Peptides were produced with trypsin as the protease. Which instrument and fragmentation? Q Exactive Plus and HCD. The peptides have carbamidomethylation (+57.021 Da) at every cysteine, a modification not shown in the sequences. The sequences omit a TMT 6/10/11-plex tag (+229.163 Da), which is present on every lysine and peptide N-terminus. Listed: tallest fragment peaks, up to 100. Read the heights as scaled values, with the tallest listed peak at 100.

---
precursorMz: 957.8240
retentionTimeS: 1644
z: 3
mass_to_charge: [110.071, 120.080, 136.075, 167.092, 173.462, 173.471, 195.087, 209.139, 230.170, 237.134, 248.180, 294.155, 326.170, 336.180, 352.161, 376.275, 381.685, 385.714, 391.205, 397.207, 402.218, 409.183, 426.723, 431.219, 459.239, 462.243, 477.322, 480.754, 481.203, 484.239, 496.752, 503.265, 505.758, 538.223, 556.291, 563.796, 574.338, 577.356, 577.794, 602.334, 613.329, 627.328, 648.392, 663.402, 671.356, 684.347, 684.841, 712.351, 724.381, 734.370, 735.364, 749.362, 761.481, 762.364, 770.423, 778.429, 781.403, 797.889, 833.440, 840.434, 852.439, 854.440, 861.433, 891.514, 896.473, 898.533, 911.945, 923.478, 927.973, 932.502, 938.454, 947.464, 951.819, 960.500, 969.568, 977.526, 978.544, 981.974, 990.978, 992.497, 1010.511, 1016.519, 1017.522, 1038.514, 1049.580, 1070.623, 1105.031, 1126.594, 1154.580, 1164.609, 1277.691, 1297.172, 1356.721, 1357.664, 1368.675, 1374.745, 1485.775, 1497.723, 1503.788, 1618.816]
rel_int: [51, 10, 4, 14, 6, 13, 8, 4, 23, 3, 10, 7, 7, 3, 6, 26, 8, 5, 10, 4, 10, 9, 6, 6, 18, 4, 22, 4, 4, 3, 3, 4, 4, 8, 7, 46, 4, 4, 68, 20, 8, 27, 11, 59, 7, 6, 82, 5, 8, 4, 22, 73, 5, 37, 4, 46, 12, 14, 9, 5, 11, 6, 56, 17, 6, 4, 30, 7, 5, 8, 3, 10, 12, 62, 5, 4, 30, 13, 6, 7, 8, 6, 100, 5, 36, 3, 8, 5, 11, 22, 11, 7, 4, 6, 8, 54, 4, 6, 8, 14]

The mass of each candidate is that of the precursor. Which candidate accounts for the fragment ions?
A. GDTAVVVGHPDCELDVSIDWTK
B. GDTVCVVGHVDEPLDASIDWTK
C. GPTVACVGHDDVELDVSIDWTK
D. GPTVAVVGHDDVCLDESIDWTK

Answer: B

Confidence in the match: confident, 99%
Ions assigned: y1 376.28, y2 477.32, y3 663.40, y4 778.43, y5 891.51, y6 978.54, y7 1049.58, y8 1164.61, y9 1277.69, y10 1374.75, y11 1503.79, y12 1618.82, y14++ 927.97, b2 402.22, b3 503.27, b4 602.33, b5 762.36, b6 861.43, b7 960.50, b8 1017.52, b9 1154.58, b9++ 577.79, b10++ 627.33, b11 1368.68, b11++ 684.84, b12 1497.72, b12++ 749.36, b13++ 797.89, b15++ 911.95, b16++ 947.46, b17++ 990.98, b19++ 1105.03, y11-H2O 1485.78, b16-H2O++ 938.45, b17-H2O++ 981.97, b18-H2O++ 1038.51, a4 574.34, a5 734.37, a6 833.44, a7 932.50, a9 1126.59, precursor-H2O+++ 951.82, int(GH-CO) 167.09, int(GH) 195.09, int(HV-CO) 209.14, int(HV) 237.13, int(VGH) 294.16, int(PLD) 326.17, int(HVD) 352.16, int(PLDA) 397.21, int(GHVD) 409.18, int(HVDE) 481.20, int(PLDAS) 484.24, Imm-H 110.07, whole tag 230.17